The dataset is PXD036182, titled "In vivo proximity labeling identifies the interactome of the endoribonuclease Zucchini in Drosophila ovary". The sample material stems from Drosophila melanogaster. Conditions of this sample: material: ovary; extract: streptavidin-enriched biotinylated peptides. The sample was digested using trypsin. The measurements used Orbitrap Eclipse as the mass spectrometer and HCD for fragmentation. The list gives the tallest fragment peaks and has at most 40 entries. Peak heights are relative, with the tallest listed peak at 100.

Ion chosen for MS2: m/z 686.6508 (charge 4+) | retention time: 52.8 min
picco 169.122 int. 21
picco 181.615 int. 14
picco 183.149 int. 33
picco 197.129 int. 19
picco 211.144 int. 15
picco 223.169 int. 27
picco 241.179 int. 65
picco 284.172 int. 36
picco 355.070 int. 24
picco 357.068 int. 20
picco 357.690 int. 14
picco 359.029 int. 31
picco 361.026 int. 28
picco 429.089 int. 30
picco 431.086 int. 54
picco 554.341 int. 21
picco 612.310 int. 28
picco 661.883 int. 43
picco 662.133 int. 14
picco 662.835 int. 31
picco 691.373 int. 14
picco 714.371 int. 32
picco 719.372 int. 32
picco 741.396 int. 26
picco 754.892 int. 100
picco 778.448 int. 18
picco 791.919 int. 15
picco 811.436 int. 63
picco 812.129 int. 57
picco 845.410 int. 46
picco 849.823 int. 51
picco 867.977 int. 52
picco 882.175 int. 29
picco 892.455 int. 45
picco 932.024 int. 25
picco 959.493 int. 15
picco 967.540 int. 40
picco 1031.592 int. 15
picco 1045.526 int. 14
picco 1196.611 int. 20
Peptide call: VPLTSALKAKILALTGQYGTGRDTLR
Assignment confidence: 0.99
Runners-up: none
Modified residues: none
Theoretical neutral mass: 2742.5756 Da
Mass error: -0.5 ppm
Share of listed intensity explained: 52%
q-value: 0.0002
Protein: Calcium-transporting ATPase sarcoplasmic/endoplasmic reticulum type (SERCA, P22700)
Location: 535-560
Species: Drosophila melanogaster
Neutral mass: 2742.574 Da
Assignments:
y11 2+ 612.310
y12 2+ 662.835
y13 2+ 719.372
y14 2+ 754.892
y15 2+ 811.436
y16 2+ 867.977
y17 2+ 932.024
y18 2+ 967.540
y19 2+ 1031.592
y22 3+ 778.448
y23 3+ 812.129
y24 3+ 849.823
y25 3+ 882.175
y25 4+ 661.883
b2 197.129
int PL-CO 183.149
int PL 211.144
y25 4+ isotope 662.133